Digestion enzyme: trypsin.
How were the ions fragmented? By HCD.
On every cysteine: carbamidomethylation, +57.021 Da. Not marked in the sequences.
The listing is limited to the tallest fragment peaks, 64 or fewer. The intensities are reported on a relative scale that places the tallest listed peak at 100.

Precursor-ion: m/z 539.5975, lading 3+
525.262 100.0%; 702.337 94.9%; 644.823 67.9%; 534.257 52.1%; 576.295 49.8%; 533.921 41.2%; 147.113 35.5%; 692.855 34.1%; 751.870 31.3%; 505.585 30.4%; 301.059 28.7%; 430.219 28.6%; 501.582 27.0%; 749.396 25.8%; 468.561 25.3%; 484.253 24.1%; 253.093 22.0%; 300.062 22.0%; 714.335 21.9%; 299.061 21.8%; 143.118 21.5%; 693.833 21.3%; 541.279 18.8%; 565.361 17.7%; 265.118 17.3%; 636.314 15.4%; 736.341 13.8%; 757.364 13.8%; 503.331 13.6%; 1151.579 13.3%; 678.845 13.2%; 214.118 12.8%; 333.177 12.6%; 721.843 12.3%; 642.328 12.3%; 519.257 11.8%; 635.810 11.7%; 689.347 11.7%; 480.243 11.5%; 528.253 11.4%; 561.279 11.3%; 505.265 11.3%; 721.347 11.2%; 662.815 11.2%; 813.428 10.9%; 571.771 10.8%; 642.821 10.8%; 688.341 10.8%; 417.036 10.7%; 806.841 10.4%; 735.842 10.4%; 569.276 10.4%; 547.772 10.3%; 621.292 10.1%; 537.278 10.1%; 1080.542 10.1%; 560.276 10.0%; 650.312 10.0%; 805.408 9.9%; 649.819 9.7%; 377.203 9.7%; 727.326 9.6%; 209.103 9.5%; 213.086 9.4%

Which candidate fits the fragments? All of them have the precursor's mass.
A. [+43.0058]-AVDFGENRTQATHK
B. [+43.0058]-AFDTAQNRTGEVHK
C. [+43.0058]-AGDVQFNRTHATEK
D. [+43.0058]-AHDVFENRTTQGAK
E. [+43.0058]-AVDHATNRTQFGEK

Answer: E

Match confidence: high, 99%
Interpreted peaks: 702.34 (y12(2+)), 644.82 (y11(2+)), 534.26 (precursor-NH3(3+) iso1), 576.30 (y10(2+)), 533.92 (precursor-NH3(3+)), 147.11 (y1), 751.87 (y13(2+)), 430.22 (y11(3+)), 501.58 (y13(3+)), 468.56 (y12(3+)), 636.31 (y11-NH3(2+)), 736.34 (b13(2+) iso1), 1151.58 (y10), 214.12 (b2), 333.18 (y3), 480.24 (y4), 735.84 (b13(2+)), 569.28 (b10(2+)), 1080.54 (y9), 727.33 (b13-NH3(2+))